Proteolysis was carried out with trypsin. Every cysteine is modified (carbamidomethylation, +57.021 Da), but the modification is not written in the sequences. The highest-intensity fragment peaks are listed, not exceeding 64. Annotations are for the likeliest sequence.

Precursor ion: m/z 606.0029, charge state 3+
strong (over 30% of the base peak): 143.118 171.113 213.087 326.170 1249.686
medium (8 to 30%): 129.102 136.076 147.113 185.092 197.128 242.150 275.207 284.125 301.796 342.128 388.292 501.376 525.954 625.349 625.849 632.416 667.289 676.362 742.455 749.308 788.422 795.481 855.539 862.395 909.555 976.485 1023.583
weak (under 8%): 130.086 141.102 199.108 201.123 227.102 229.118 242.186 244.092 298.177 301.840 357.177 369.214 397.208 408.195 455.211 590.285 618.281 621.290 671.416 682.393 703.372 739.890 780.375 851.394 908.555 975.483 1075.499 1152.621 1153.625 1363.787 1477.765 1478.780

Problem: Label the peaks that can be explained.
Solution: 147.113 = y1 +K | 275.207 = y2 +K | 388.292 = y3 +I | 501.376 = y4 +L | 632.416 = y5 +M | 795.481 = y6 +Y | 908.555 = y7 +L | 1023.583 = y8 +D | 1152.621 = y9 +E | 1249.686 = y10 +P | 625.349 = y10++ | 171.113 = b2 +GL | 242.150 = b3 +A | 129.102 = y1-H2O | 130.086 = y1-NH3 | 143.118 = a2 | 185.092 = int PD-CO | 199.108 = int PE-CO | 201.123 = int DL-CO | 213.087 = int PD | 227.102 = int PE | 229.118 = int DL | 242.186 = int IK | 284.125 = int APD | 326.170 = int PDL | 342.128 = int PED | 397.208 = int LAPD | 408.195 = int LYM | 455.211 = int DLPE | 618.281 = int PEDLY | 667.289 = int PDLPED | 136.076 = Imm-Y | 1153.625 = y9 isotope

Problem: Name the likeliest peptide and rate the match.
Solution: {"GLAPDLPEDLYMLIKK": 0.99}